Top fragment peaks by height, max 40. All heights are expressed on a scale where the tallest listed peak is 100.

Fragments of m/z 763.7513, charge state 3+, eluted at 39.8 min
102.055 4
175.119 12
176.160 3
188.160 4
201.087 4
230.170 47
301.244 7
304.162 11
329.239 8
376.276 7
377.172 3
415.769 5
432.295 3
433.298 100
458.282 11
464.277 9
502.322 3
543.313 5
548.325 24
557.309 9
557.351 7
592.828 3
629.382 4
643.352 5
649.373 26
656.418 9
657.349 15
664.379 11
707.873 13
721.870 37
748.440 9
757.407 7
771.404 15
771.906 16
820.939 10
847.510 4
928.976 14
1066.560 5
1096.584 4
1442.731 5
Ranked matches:
1. [TMT6plex]-VEVVRDGEAEEVVTN[Deamidated]GK[TMT6plex] (firm)
PTMs: a TMT 6/10/11-plex tag on the N-terminus, deamidation on N15 and a TMT 6/10/11-plex tag on K17; Chemical formula: C92[13C]8H167N23[15N]2O35; Monoisotopic mass: 2288.2266 Da; Explained intensity: 81%; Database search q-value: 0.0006; Source protein: Protein-arginine deiminase type-2 (Padi2, Q08642); Taxon: Mus musculus; Observed mass: 2288.232 Da; Stretches of unproven order: R5-D6, G7-E8
Peak identities: 102.055: imm(E) | 201.087: internal-EA | 230.170: whole tag | 301.244: a1 | 329.239: b1 | 376.276: y1 | 433.298: y2 | 458.282: b2 | 464.277: b6^2 | 548.325: y3 | 557.309: b8^2 | 557.351: b3 | 592.828: b9^2 | 649.373: y4 | 656.418: b4 | 657.349: b10^2 | 721.870: b11^2 | 748.440: y5 | 771.404: b12^2 | 771.906: b12^2 isotope | 820.939: b13^2 | 847.510: y6 | 928.976: b15^2 | 1096.584: b8-NH3 | 1442.731: b11

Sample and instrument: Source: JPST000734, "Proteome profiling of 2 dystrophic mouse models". The material is from Mus musculus. The sample: strain: C57BL/6 background; material: tibialis anterior muscle; health: mixed: healthy and Duchenne muscular dystrophy models; multiplexed genotypes: wild type, mdx, mdx52 (3 mice each); fraction: IEF fraction 13. Proteins were subjected to digestion with trypsin. Peptides were fragmented with HCD and the spectra were recorded on Q Exactive.